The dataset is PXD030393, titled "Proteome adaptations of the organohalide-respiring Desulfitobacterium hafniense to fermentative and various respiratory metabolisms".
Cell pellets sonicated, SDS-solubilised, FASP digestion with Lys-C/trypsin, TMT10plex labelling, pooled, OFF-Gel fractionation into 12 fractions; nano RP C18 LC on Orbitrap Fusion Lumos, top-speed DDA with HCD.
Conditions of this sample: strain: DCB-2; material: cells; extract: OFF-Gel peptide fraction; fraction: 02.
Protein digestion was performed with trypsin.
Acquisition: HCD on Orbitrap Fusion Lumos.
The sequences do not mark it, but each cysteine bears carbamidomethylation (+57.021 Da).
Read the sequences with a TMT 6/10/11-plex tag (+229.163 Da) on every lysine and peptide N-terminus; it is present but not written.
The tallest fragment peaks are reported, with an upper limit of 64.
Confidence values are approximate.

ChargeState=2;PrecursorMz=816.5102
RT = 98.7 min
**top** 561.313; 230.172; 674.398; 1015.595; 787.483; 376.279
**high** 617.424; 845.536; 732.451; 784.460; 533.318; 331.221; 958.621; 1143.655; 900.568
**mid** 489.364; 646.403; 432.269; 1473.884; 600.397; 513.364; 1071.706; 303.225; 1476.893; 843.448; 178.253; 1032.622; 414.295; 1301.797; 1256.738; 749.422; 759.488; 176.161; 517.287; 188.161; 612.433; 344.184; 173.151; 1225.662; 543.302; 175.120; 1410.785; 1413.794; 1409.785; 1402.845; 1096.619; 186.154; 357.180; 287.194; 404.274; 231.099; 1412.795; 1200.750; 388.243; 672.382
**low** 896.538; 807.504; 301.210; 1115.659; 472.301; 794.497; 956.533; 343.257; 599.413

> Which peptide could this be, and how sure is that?
#1 TTEIILDQIK, probability 99%

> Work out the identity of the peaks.
376.279 is y1 | 489.364 is y2 | 617.424 is y3 | 732.451 is y4 | 845.536 is y5 | 958.621 is y6 | 1071.706 is y7 | 1200.750 is y8 | 1301.797 is y9 | 331.221 is b1 | 432.269 is b2 | 561.313 is b3 | 674.398 is b4 | 787.483 is b5 | 900.568 is b6 | 1015.595 is b7 | 1143.655 is b8 | 1256.738 is b9 | 599.413 is y3-18 | 600.397 is y3-17 | 543.302 is b3-18 | 303.225 is a1 | 404.274 is a2 | 533.318 is a3 | 646.403 is a4 | 759.488 is a5 | 1115.659 is a8 | 807.504 is precursor-18^2 | 231.099 is TE internal | 344.184 is TEI internal | 357.180 is LDQ internal | 230.172 is whole tag

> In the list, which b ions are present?
b1, b2, b3, b4, b5, b6, b7, b8 and b9.

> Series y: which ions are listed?
y1, y2, y3, y4, y5, y6, y7, y8 and y9.